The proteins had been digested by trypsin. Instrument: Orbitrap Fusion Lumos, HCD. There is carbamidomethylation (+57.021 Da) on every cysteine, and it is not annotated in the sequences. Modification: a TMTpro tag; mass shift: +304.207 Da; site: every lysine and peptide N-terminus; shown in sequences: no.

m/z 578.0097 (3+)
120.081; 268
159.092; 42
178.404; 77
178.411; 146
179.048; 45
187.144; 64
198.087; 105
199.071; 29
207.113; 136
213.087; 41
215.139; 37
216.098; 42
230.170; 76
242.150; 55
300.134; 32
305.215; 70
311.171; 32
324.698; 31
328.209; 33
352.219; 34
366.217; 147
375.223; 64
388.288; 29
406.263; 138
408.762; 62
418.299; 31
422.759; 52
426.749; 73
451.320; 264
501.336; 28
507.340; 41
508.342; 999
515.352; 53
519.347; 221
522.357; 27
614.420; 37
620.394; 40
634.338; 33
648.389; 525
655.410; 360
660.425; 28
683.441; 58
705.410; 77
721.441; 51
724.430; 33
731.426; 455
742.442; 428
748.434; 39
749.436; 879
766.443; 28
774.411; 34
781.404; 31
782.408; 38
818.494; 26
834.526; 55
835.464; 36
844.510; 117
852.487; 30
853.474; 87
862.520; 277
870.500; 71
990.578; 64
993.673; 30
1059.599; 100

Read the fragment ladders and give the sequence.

The 3+ precursor at m/z 578.0097 corresponds to a neutral mass of 1731.007 Da.

For the y series, read from the C-terminus and start from water plus a proton (19.018):
y1 451.320: +432.302 = K(+304.21)
y2 508.342: +57.022 = G
y3 655.410: +147.068 = F
y4 742.442: +87.032 = S
y5 870.500: +128.058 = Q
Delta (MH+ - last y): 861.51 = an unassigned stretch

b series, N-terminal residue first, counted from a proton (1.007):
b1 406.263: +405.256 = T with the terminal +304.21
b2 519.347: +113.084 = L/I
b3 648.389: +129.042 = E
b4 749.436: +101.047 = T
b5 862.520: +113.084 = L/I
b6 990.578: +128.058 = Q

Peptide: TIETLQSFGK | calculated mass: 1731.006 Da. Caveat: nothing in these steps tells L from I.

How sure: confident
Labelled peaks:
mz,ion
508.34,y2
749.44,b4
648.39,b3
731.43,b4-H2O
742.44,y4
655.41,y3
862.52,b5
120.08,immonium F
451.32,y1
519.35,b2
406.26,b1
844.51,b5-H2O
198.09,internal-QS-H2O
1059.60,b7-H2O
853.47,y5-NH3
426.75,y5-H2O^2
870.50,y5
305.22,cleaved tag
187.14,internal-TL-CO
990.58,b6
242.15,internal-LQ
834.53,a5
721.44,a4
216.10,internal-QS
620.39,a3
215.14,internal-TL
724.43,y4-H2O
328.21,y3^2
852.49,y5-H2O
501.34,b2-H2O